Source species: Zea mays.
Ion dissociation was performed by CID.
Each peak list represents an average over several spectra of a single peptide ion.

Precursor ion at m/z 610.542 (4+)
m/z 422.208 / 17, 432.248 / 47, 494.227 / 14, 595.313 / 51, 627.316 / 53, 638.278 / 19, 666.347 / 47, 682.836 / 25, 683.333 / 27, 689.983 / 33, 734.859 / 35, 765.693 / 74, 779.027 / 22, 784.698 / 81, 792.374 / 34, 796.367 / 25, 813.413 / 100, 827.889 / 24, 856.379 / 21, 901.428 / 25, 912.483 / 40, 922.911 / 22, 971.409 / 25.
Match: SGGGIHEFADSQFGHVFAYGLSR (confidence 99%)
Modified residues: none; Bonds covered: 13 of 22
Annotation:
mz,ion
813.413,y_7
784.698,y_22³⁺
765.693,y_21³⁺
627.316,y_11²⁺
595.313,y_5
432.248,y_4
666.347,y_6
912.483,y_8
734.859,y_13²⁺
792.374,y_14²⁺
689.983,y_18³⁺
683.333,y_12-NH3²⁺+i
901.428,y_16²⁺
971.409,b_10
682.836,y_12-NH3²⁺
827.889,y_15²⁺
922.911,b_18²⁺
856.379,b_9
638.278,b_7